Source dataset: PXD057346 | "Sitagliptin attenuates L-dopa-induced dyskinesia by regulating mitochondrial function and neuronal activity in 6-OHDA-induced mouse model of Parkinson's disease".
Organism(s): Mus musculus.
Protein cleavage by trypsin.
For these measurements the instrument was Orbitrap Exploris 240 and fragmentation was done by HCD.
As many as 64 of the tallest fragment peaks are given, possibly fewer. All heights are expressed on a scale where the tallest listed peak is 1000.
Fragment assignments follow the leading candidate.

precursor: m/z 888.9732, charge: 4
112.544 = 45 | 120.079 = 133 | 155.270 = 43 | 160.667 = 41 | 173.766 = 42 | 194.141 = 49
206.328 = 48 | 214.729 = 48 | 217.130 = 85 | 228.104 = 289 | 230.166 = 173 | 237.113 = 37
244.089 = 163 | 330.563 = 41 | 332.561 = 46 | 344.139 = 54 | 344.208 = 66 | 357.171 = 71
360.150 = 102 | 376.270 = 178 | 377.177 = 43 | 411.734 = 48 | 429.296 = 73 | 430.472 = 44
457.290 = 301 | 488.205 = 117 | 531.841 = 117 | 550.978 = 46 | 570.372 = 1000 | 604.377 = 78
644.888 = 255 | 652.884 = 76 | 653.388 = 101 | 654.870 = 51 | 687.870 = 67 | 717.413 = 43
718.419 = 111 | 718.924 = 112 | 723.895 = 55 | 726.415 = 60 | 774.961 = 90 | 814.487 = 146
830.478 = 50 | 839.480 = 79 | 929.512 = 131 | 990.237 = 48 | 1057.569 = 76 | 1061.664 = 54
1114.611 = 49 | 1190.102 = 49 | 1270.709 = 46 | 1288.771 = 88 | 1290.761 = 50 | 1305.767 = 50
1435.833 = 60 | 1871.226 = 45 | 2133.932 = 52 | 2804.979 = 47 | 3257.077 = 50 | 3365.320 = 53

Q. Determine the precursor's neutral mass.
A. By the relation M = (m/z − 1.00728) × 4, M is 3551.864 Da.

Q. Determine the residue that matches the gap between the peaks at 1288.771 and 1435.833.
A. Spacing 147.062 -> phenylalanine (F), residue mass 147.068.

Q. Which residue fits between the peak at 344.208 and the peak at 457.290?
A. Gap of 113.082 observed, consistent with residue mass 113.084 for leucine or isoleucine (L/I).

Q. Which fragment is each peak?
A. b3+ at 570.372 | b2+ at 457.290 | y7++ at 644.888 | y1+ at 376.270 | intact tag at 230.166 | int. DQ at 244.089 | b5+ at 814.487 | imm F at 120.079 | b6+ at 929.512 | int. PFDQ at 488.205 | y5++ at 531.841 | y8++ isotope at 718.924 | y8++ at 718.419 | int. PFD at 360.150 | y9++ at 774.961 | y7+ at 1288.771 | y10++ at 839.480 | y3+ at 604.377 | b7+ at 1057.569 | a2+ at 429.296 | int. LNE at 357.171 | b1+ at 344.208 | y8+ at 1435.833 | int. IDD at 344.139 | y10-H2O++ at 830.478

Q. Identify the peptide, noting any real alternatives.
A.
  (+229.16)-NIIPFDQM(+15.99)TIDDLNEIFPETK(+229.16)LDK(+229.16)	firm, 99%

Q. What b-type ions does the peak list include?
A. b1, b2, b3, b5, b6 and b7.

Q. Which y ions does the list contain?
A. y1, y3, y5, y7, y8, y9 and y10.

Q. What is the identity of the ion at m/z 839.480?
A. It is y10++ at m/z 839.480: the last 10 residues (EIFPETKLDK), charge 2+.

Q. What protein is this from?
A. ATP synthase peripheral stalk subunit d, mitochondrial (Atp5pd, Q9DCX2), residues 124 to 147.